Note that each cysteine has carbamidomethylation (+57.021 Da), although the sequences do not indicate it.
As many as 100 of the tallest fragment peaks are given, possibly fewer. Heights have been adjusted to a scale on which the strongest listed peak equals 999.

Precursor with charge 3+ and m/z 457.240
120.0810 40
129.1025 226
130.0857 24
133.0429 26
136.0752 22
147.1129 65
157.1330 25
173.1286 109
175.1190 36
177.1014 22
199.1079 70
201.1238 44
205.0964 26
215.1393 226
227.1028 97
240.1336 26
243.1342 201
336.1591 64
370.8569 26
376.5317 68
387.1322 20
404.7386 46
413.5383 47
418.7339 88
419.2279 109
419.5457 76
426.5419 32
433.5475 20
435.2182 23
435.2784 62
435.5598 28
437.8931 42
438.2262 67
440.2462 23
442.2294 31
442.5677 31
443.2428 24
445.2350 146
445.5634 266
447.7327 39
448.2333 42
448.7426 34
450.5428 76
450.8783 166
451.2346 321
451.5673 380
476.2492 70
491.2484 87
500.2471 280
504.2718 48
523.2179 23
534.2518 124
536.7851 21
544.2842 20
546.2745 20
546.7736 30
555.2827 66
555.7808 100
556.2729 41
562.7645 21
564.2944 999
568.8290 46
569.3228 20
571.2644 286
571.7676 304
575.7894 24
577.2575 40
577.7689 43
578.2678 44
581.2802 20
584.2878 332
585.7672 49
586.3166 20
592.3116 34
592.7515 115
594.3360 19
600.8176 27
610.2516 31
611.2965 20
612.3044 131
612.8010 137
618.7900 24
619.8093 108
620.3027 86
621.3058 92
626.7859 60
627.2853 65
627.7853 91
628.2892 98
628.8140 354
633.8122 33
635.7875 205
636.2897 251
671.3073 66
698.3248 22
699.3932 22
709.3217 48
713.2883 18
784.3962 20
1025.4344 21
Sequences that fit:
1) LEKSQLHDTGNK (very high)
Elemental formula: C57H96N18O21 | Calculated monoisotopic mass: 1368.6997 Da | Matched intensity: 49% | Bond coverage: 9 of 11 | Order taken from the database: S4-Q5, T9-G10
Assignments:
m/z 147.1129: y1
m/z 419.2279: y4
m/z 534.2518: y5
m/z 671.3073: y6
m/z 336.1591: y6(2+)
m/z 784.3962: y7
m/z 500.2471: y9(2+)
m/z 564.2944: y10(2+)
m/z 376.5317: y10(3+)
m/z 628.8140: y11(2+)
m/z 419.5457: y11(3+)
m/z 243.1342: b2
m/z 586.3166: b5
m/z 418.7339: b7(2+)
m/z 476.2492: b8(2+)
m/z 555.2827: b10(2+)
m/z 612.3044: b11(2+)
m/z 129.1025: y1-18
m/z 130.0857: y1-17
m/z 555.7808: y10-17(2+)
m/z 619.8093: y11-18(2+)
m/z 620.3027: y11-17(2+)
m/z 440.2462: b4-18
m/z 546.2745: b10-18(2+)
m/z 546.7736: b10-17(2+)
m/z 215.1393: a2
m/z 451.2346: precursor-18(3+)
m/z 451.5673: precursor-17(3+)
m/z 612.8010: b11(2+) isotope

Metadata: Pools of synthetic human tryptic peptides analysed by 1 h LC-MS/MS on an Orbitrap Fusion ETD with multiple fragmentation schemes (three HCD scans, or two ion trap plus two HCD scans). Sample conditions: run type: standard. MS2 fragmentation method: HCD. The peptides are synthetic standards.